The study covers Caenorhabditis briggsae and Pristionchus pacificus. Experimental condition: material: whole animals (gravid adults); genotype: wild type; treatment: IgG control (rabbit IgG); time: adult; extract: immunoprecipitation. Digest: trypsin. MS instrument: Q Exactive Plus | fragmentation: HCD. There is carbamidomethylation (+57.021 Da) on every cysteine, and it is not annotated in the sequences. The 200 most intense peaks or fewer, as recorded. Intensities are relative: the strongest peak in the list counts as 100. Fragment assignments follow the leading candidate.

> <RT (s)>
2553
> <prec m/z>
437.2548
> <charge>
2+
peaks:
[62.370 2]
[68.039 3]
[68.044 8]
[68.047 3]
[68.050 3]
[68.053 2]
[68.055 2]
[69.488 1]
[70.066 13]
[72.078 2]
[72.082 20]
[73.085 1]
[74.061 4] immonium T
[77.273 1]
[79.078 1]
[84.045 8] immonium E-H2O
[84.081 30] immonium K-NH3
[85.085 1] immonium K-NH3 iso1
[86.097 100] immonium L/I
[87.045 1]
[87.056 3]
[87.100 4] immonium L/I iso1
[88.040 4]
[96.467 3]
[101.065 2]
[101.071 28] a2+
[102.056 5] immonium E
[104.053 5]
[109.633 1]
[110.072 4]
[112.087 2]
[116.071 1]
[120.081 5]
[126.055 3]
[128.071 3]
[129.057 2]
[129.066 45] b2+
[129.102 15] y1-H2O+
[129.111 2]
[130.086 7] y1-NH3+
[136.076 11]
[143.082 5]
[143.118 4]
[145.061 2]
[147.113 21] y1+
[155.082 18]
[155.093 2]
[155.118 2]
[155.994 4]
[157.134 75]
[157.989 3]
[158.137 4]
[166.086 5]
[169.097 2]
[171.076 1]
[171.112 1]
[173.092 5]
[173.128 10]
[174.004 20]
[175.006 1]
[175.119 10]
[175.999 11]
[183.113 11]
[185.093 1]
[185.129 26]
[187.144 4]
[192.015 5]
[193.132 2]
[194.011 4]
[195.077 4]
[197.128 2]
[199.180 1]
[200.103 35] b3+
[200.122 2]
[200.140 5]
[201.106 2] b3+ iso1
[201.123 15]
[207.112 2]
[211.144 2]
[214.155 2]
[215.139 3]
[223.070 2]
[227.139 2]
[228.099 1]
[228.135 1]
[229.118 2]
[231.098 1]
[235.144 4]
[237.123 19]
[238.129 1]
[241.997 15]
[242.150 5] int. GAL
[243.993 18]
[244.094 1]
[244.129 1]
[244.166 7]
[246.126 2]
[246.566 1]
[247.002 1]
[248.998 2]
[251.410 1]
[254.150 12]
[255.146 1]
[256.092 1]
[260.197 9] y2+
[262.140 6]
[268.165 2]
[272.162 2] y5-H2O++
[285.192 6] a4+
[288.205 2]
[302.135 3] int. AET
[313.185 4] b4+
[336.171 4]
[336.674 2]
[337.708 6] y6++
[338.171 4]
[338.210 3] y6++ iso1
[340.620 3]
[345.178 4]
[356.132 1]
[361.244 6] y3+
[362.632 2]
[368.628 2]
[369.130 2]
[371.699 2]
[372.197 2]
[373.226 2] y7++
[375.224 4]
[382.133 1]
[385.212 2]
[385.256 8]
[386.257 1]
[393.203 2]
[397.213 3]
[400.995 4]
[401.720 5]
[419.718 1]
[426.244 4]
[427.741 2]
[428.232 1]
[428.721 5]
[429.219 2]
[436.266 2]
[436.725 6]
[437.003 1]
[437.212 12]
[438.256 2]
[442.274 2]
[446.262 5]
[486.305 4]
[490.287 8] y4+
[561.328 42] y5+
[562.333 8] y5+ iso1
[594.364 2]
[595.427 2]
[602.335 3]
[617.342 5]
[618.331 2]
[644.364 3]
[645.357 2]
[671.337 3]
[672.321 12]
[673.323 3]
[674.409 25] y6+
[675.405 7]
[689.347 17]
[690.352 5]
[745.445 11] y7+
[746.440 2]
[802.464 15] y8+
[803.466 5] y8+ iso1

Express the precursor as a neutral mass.
It is 872.495 Da, since (m/z − 1.00728) × 2 gives that value.

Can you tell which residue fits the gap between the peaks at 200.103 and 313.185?
Spacing 113.082 -> leucine or isoleucine (L/I), residue mass 113.084.

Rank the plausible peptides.
1. AGALAETLK [99%]